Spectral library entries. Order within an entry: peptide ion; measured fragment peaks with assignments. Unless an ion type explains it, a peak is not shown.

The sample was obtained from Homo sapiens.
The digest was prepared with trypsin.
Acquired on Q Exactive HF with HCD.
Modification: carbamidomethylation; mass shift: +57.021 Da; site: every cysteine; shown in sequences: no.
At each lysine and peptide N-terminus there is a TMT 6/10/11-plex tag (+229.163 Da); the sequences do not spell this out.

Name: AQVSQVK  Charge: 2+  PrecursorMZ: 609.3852
216.098/3% internal-SQ
230.170/100% intact tag
273.212/17% a1
301.207/26% b1
376.276/37% y1
401.271/9% a2
429.266/49% b2
475.344/18% y2
500.339/12% a3
528.335/16% b3
586.378/3% y3-NH3
587.374/2% a4
597.356/4% b4-H2O
603.404/7% y3
615.366/13% b4
690.435/26% y4
715.431/6% a5
725.415/3% b5-H2O
743.425/22% b5
789.502/11% y5
814.499/3% a6
842.493/9% b6
900.537/3% y6-NH3
917.563/8% y6
Est. probability: 99%

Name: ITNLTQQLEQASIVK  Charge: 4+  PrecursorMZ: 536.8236
230.114/7% internal-TQ
230.170/36% intact tag
243.134/8% internal-LE
257.124/7% internal-QQ
315.259/7% a1
343.254/17% b1
353.182/9% internal-QLE-H2O
371.192/8% internal-QLE
376.276/100% y1
444.302/17% b2
475.344/88% y2
530.350/8% a3
540.334/8% b3-H2O
558.345/77% b3
588.428/16% y3
643.432/13% a4
671.429/45% b4
675.460/17% y4
746.498/8% y5
754.466/9% b5-H2O
772.477/23% b5
900.535/12% b6
1028.594/11% b7
Est. probability: 99%

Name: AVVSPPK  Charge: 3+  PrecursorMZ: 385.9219
230.170/66% intact tag
237.168/10% y2^2
273.212/17% a1
285.694/5% y3^2
301.207/57% b1
358.265/3% y1-H2O
372.281/22% a2
376.276/39% y1
400.276/77% b2
455.318/1% y2-H2O
471.349/8% a3
473.329/100% y2
499.344/39% b3
558.382/5% a4
568.366/22% b4-H2O
570.382/5% y3
586.376/18% b4
Est. probability: 95%

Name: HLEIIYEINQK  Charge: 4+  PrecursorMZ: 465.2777
110.072/2% H immonium
136.076/82% Y immonium
230.170/43% intact tag
240.660/3% b2^2
243.134/2% internal-LE
244.158/3% y2-NH3^2
249.160/6% internal-IY-CO
265.118/3% internal-YE-CO
277.155/2% internal-IY
293.113/7% internal-YE
305.181/34% b3^2
339.234/4% a1
361.723/36% b4^2
367.229/29% b1
376.276/50% y1
418.266/4% b5^2
480.313/18% b2
486.324/3% y2-H2O
487.308/16% y2-NH3
504.334/16% y2
581.361/7% a3
601.351/12% y3-NH3
609.356/100% b3
618.377/11% y3
694.445/10% a4
722.440/79% b4
807.528/4% a5
835.524/31% b5
998.588/3% b6
Est. probability: 99%

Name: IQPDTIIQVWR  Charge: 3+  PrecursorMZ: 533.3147
158.092/9% y1-NH3
159.092/22% W immonium
175.119/40% y1
185.092/6% internal-PD-CO
200.139/8% internal-QV-CO
213.087/17% internal-PD
228.134/4% internal-QV
230.170/58% intact tag
242.150/24% internal-IQ
286.155/6% y4-NH3^2
296.124/9% internal-PDT-H2O
314.134/6% internal-PDT
315.259/22% a1
341.218/5% internal-IQV
343.254/56% b1
344.172/25% y2-NH3
361.198/17% y2
443.240/5% y3-NH3
443.318/10% a2
454.286/7% b2-NH3
460.267/22% y3
471.313/100% b2
570.315/8% y4-H2O
571.298/11% y4-NH3
588.325/40% y4
666.369/4% b4-NH3
683.393/51% b4
701.409/47% y5
756.445/9% a5
766.430/21% b5-H2O
784.440/29% b5
814.493/10% y6
869.530/6% a6
897.525/7% b6
915.541/8% y7
Est. probability: 99%

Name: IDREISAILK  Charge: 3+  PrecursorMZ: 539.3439
230.170/89% intact tag
307.695/12% b3^2
315.260/8% a1
343.254/18% b1
372.216/11% b4^2
376.276/100% y1
458.281/22% b2
472.274/8% b6^2
489.360/54% y2
507.793/17% b7^2
564.337/10% b8^2
579.874/14% y8^2
597.356/15% b3-NH3
602.443/18% y3
673.482/11% y4
726.398/33% b4-NH3
760.513/18% y5
839.483/7% b5-NH3
926.516/9% b6-NH3
986.586/11% a7
997.552/6% b7-NH3
1014.578/15% b7
1099.666/14% a8
1127.663/7% b8
Est. probability: 99%